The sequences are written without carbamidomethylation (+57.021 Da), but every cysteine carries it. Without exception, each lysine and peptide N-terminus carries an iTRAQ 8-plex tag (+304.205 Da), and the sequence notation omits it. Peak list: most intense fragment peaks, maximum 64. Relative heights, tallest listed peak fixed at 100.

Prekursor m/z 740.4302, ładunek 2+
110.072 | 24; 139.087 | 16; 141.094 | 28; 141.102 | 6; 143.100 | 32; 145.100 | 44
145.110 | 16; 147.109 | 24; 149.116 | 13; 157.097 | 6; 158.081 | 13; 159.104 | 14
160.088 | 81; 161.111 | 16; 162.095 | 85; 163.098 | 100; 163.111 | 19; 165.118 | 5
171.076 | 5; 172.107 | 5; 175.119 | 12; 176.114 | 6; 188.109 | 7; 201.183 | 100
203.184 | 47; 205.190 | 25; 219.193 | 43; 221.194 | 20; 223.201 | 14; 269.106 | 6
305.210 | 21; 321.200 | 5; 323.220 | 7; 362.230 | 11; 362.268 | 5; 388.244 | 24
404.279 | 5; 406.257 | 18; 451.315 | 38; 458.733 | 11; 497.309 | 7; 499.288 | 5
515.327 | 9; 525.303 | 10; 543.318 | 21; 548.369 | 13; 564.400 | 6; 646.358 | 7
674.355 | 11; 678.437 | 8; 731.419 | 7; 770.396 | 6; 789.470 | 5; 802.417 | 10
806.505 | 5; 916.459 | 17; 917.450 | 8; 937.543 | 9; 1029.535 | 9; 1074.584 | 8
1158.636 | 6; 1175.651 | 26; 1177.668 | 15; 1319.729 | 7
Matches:
1. THMQNIK: firm
Monoisotopic mass: 1478.8489 Da | Precursor mass error: -2.1 ppm | Bond coverage: 6 of 6 | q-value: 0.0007 | Protein: Septin-9 (SEPTIN9, Q9UHD8) | Observed mass: 1478.846 Da | Order taken from the database: none
Peaks accounted for: imm H at 110.072 | whole tag at 305.210 | b1 at 406.257 | y1 at 451.315 | b5++ at 458.733 | a2 at 515.327 | b2-H2O at 525.303 | b2 at 543.318 | y2 at 564.400 | a3 at 646.358 | b3 at 674.355 | y3 at 678.437 | parent-H2O++ at 731.419 | y4-NH3 at 789.470 | b4 at 802.417 | y4 at 806.505 | b5 at 916.459 | y5 at 937.543 | b6 at 1029.535 | y6 at 1074.584

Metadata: The specimen is from Homo sapiens. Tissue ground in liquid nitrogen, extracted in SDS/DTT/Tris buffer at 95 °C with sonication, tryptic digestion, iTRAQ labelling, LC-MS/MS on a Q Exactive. Experimental condition: material: uterosacral ligament connective tissue. Proteolysis: trypsin. Mass spectrometer: Q Exactive.